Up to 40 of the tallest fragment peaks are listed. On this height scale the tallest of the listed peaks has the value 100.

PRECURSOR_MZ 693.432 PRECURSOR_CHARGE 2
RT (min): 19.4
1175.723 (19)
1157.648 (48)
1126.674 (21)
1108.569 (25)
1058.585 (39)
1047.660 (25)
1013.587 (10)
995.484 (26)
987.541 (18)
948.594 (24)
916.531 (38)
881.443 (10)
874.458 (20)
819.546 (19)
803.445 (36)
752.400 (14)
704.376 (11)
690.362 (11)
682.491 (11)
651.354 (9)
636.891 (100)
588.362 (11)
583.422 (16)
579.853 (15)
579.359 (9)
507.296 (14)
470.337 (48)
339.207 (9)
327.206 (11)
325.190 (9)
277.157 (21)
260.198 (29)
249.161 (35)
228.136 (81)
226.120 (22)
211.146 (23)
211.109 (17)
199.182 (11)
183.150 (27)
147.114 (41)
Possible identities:
#1 LPQVEHVLPLLK (firm)
Modifications: none; Molecular formula: C66H112N16O16; Calculated monoisotopic mass: 1384.8442 Da; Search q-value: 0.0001; Protein's organism: Homo sapiens; Stretches of unproven order: none
Marked peaks:
| m/z | ion |
|---|---|
| 636.891 | y11^2 |
| 228.136 | QV internal |
| 470.337 | y4 |
| 147.114 | y1 |
| 916.531 | b8 |
| 803.445 | b7 |
| 260.198 | y2 |
| 183.150 | a2 |
| 1047.660 | y9 |
| 948.594 | y8 |
| 211.146 | b2 |
| 226.120 | PQ internal |
| 1126.674 | b10 |
| 819.546 | y7 |
| 1175.723 | y10 |
| 583.422 | y5 |
| 579.853 | y10-NH3^2 |
| 507.296 | b9^2 |
| 690.362 | PQVEHV internal |
| 704.376 | b6 |
| 588.362 | y10^2 |
| 682.491 | y6 |
| 1013.587 | b9 |
| 325.190 | PQV internal |
| 339.207 | b3 |
| 579.359 | y10-H2O^2 |
Probably co-isolated: LYLNETFSELR (2+), giving b2 277.157, y5 651.354, y6 752.400, b7 881.443, y8 995.484, y9 1108.569

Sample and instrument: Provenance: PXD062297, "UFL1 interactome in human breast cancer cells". Sample: Homo sapiens. Anti-Flag magnetic bead immunoprecipitation from NETN lysates, SDS-PAGE, Coomassie-stained lanes excised, in-gel trypsin digestion, peptides in 0.5% formic acid; nanoLC (EASY-nLC 1000) on Q Exactive Plus. Sample details: strain: MDA-MB-231; material: cells; genotype: stable expression of Flag-UFL1; treatment: MG132; anti-Flag pull-down of Flag-UFL1; time: 6 h MG132; extract: anti-Flag immunoprecipitate, in-gel tryptic digest. Digestion enzyme: trypsin. Frag. method: HCD.